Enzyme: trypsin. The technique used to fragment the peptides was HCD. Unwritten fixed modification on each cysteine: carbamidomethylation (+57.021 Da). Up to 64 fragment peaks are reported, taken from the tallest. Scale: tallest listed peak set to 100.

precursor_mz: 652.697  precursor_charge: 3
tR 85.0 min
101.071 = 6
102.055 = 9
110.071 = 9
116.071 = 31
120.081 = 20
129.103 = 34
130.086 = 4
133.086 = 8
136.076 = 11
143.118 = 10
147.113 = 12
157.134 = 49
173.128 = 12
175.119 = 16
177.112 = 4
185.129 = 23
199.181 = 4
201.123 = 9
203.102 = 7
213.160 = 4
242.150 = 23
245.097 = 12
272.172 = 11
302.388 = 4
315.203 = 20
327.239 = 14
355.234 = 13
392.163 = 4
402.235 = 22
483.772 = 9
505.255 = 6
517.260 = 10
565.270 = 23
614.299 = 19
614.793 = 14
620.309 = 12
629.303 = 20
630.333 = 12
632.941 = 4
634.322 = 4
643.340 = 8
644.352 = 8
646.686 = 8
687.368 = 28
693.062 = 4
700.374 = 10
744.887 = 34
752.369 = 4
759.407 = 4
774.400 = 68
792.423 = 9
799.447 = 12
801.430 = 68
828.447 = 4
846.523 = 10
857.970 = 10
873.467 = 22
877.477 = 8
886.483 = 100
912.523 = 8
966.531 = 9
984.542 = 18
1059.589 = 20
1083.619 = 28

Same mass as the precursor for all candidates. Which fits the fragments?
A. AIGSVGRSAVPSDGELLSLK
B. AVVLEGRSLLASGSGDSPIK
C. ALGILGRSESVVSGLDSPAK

The answer is C. Series b and y, matched ions: 6 for A, 1 for B and 16 for C.

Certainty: confident, 99%
Assigned peaks:
immonium E	102.055
y1-H2O	129.103
y1-NH3	130.086
y1	147.113
a2	157.134
b2	185.129
y2-NH3	201.123
b3	242.150
y3	315.203
a4	327.239
b4	355.234
y4	402.235
b10-H2O 2+	483.772
y5	517.260
y7	687.368
y15 2+	744.887
y8	774.400
y16-H2O 2+	792.423
y16 2+	801.430
y17 2+	857.970
y9	873.467
y18-H2O 2+	877.477
y18 2+	886.483
b10-H2O	966.531
b10	984.542
b11	1083.619